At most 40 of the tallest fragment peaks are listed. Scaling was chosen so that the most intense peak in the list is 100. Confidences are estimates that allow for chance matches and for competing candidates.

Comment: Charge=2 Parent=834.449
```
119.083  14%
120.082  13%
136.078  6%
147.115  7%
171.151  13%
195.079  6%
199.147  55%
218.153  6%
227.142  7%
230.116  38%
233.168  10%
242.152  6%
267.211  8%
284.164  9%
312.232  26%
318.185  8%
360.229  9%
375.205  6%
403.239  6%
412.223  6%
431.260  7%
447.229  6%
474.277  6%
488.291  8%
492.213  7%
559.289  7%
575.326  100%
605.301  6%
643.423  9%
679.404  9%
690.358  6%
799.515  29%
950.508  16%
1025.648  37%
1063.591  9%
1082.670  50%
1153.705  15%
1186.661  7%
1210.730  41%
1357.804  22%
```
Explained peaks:
* 147.115 = y1
* 218.153 = y2
* 575.326 = y5
* 690.358 = y6
* 950.508 = y8
* 1063.591 = y9
* 230.116 = b2
* 492.213 = b4
* 605.301 = b5
* 120.082 = imm. F
* 136.078 = imm. Y
Putative IDs: {"TQFDLIFLDPPYAK": "firm"}
Explained intensity: 33%
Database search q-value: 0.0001
Protein match: 16S rRNA (Guanine(966)-N(2))-methyltransferase RsmD (rsmD, A0A9Q3XV36)
Location: 112-125
Organism: Leuconostoc gasicomitatum
Neutral mass: 1666.883 Da
Order taken from the database: T1-Q2, F3-D4, F7-L8, P10-Y12

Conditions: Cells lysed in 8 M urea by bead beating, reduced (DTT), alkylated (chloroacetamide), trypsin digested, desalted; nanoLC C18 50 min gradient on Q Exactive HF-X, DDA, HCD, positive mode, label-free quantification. Experimental condition: material: bacterial cells; medium: meat simulation medium; time: exponential growth phase. The protein sample was treated with trypsin for digestion. Fragment spectra were generated by HCD and measured on Q Exactive HF-X.